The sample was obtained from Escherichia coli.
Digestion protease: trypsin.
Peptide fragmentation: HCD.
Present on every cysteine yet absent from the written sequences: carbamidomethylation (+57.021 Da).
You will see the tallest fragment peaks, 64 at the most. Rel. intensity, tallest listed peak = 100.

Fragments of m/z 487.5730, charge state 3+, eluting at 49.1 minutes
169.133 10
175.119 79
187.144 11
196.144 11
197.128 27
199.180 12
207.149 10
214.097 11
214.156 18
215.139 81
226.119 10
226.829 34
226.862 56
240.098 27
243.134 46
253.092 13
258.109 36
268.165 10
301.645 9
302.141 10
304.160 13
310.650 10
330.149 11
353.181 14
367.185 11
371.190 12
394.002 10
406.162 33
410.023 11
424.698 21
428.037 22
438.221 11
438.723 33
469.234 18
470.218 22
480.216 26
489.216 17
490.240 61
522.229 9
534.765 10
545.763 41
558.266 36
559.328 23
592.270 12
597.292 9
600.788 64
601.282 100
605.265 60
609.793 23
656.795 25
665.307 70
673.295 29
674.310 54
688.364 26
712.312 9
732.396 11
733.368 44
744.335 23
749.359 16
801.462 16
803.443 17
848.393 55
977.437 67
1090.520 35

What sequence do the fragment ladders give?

The precursor has m/z 487.5730 and charge 3+, which gives a neutral mass of 1459.697 Da.

In the y series, reading runs from the C-terminus and begins at water plus a proton (19.018):
y1 175.119: +156.101 = R
y2 304.160: +129.041 = E
y3 490.240: +186.080 = W
y4 605.265: +115.025 = D
y5 733.368: +128.103 = K
y6 848.393: +115.025 = D
y7 977.437: +129.044 = E
y8 1090.520: +113.083 = L/I
From the last y ion up to MH+: 370.18 = a stretch of undetermined residues

b-ion ladder, read starting at the N-terminus, from a single proton (1.007):
b2 243.134: +242.127 = possibly E + L/I, or K + N
b3 371.190: +128.056 = Q

Combined: (242.127 Da)QLEDKDWER. These steps give only the mass of each gap. Any L could be I.

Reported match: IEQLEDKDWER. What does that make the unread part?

242.127 = IE (calculated 242.127)
Whole peptide: calculated 1459.694 Da, measured 1459.697.

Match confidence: near certain
What each peak is:
m/z 175.119: y1
m/z 304.160: y2
m/z 490.240: y3
m/z 605.265: y4
m/z 733.368: y5
m/z 367.185: y5 2+
m/z 848.393: y6
m/z 424.698: y6 2+
m/z 977.437: y7
m/z 489.216: y7 2+
m/z 1090.520: y8
m/z 545.763: y8 2+
m/z 609.793: y9 2+
m/z 674.310: y10 2+
m/z 243.134: b2
m/z 371.190: b3
m/z 480.216: y7-H2O 2+
m/z 600.788: y9-H2O 2+
m/z 601.282: y9-NH3 2+
m/z 665.307: y10-H2O 2+
m/z 353.181: b3-H2O
m/z 215.139: a2
m/z 240.098: internal-EQ-H2O
m/z 258.109: internal-EQ